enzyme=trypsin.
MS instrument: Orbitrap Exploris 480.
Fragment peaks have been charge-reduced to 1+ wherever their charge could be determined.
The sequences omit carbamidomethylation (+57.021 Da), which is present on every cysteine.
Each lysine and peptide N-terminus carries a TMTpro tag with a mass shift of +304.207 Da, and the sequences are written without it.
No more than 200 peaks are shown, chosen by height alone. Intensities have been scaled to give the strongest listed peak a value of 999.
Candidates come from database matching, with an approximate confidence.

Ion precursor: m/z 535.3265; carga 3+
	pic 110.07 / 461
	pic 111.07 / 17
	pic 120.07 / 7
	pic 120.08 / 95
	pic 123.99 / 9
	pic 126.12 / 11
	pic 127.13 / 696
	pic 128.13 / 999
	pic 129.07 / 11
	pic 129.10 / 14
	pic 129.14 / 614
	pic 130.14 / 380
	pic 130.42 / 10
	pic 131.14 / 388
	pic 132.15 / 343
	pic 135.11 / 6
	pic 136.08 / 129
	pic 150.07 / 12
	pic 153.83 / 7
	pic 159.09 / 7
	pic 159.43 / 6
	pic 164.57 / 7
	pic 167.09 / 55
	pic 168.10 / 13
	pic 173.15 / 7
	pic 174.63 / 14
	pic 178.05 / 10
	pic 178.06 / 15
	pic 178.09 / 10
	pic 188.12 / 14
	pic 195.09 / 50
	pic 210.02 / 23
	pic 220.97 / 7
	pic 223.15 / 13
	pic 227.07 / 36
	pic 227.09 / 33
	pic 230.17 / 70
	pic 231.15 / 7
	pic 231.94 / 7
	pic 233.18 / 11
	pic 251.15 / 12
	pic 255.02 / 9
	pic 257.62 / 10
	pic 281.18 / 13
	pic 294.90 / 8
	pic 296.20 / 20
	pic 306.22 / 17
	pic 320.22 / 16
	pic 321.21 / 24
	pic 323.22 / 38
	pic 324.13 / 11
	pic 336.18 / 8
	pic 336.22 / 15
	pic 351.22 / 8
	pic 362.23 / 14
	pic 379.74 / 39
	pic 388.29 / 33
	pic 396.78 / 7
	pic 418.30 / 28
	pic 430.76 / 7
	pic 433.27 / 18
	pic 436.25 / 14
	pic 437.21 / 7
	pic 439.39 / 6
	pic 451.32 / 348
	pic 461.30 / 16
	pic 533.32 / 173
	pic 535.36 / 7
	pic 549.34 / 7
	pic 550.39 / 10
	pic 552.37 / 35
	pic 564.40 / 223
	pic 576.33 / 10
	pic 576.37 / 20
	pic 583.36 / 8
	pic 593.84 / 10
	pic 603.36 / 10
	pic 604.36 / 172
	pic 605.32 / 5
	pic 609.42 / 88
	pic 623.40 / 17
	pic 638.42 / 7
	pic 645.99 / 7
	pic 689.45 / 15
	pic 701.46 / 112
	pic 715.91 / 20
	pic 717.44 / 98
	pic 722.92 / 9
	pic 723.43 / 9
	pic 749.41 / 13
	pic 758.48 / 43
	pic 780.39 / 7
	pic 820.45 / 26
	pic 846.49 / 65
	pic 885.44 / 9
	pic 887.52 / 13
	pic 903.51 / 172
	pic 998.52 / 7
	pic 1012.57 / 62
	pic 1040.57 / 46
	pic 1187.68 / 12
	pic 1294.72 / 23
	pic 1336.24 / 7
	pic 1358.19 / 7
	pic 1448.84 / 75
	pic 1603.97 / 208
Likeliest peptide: LDALEGHLK - confident
Molecular formula: C60[13C]14H124N14[15N]4O20 | Precursor mass error: -0.9 ppm | Explained intensity: 82% | Order not shown by the fragments: none
Assigned peaks: 110.07 = imm H, 111.07 = imm H isotope, 126.12 = reporter ion, 127.13 = reporter ion, 128.13 = reporter ion, 129.14 = reporter ion, 130.14 = reporter ion, 131.14 = reporter ion, 132.15 = reporter ion, 167.09 = GH-28 internal, 195.09 = GH internal, 223.15 = HL-28 internal, 251.15 = HL internal, 324.13 = EGH internal, 379.74 = y4^2+, 418.30 = b1, 437.21 = LEGH internal, 451.32 = y1, 533.32 = b2, 564.40 = y2, 576.37 = a3, 593.84 = y8^2+, 604.36 = b3, 689.45 = a4, 701.46 = y3, 717.44 = b4, 758.48 = y4, 846.49 = b5, 887.52 = y5, 903.51 = b6, 1012.57 = a7, 1040.57 = b7, 1603.97 = prec